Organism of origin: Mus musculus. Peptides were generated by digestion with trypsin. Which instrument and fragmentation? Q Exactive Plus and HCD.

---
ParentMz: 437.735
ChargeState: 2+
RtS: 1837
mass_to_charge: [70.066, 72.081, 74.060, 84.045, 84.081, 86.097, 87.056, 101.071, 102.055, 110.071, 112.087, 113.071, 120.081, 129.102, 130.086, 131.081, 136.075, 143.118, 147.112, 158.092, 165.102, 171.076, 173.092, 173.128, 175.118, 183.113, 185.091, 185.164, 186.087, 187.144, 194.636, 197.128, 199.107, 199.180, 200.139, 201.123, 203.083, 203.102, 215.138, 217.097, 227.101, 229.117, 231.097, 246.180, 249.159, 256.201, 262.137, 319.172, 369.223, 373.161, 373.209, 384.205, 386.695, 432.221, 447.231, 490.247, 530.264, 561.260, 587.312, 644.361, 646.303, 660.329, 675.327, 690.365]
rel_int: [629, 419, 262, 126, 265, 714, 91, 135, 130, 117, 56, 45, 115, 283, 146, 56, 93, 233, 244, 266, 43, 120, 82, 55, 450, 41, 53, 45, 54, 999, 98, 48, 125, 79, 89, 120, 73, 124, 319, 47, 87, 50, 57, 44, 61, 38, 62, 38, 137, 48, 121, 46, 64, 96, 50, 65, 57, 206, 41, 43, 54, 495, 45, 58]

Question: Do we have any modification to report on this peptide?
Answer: Nope.

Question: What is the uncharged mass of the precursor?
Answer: By the relation M = (m/z − 1.00728) × 2, M is 873.455 Da.

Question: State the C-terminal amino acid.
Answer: R, that is, arginine.

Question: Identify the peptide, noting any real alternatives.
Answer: TLVEQER, probability 0.98

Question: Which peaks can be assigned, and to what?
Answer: y1 (175.118); y3 (432.221); y4 (561.260); y5 (660.329); b2 (215.138); y1-NH3 (158.092); b2-H2O (197.128); a1 (74.060); a2 (187.144); internal VE-CO (201.123); internal VE (229.117); V immonium (72.081); E-H2O immonium (84.045); L/I immonium (86.097); Q immonium (101.071); E immonium (102.055); R-NH3 immonium (112.087)

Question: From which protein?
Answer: Sickle tail protein (Skt, A2AQ25), residues 705 to 711; the same sequence is also encoded elsewhere (other genes: 1).

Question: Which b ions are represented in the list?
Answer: b2.